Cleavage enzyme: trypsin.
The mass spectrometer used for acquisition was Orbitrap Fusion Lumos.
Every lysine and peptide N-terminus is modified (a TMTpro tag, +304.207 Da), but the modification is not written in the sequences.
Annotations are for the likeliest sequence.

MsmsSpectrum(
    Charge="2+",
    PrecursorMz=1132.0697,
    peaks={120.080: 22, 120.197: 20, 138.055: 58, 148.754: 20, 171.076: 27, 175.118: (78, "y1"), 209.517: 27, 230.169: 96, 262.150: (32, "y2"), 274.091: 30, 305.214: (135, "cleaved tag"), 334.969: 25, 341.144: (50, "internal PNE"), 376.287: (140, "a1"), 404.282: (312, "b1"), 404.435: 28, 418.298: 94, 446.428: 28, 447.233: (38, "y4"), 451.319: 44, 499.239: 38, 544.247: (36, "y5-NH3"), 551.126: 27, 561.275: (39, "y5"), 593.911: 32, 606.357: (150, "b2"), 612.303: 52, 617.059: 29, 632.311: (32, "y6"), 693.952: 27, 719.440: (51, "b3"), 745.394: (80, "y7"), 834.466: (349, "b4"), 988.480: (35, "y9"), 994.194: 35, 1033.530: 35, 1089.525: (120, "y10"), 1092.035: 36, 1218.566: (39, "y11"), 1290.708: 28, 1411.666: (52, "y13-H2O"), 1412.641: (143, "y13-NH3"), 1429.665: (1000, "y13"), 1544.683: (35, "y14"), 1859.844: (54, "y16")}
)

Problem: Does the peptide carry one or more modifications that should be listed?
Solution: Yes, this peptide carries oxidation on W2.

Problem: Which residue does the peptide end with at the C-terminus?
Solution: Arginine, R.

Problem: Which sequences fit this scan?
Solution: VW[Oxidation]LDPNETNEIANANSR
Match confidence: 90%

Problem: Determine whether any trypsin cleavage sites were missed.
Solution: There are none.

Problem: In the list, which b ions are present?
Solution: b1, b2, b3 and b4.

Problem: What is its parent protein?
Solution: Large ribosomal subunit protein eL19 (Rpl19, P84099), residues 22 to 38.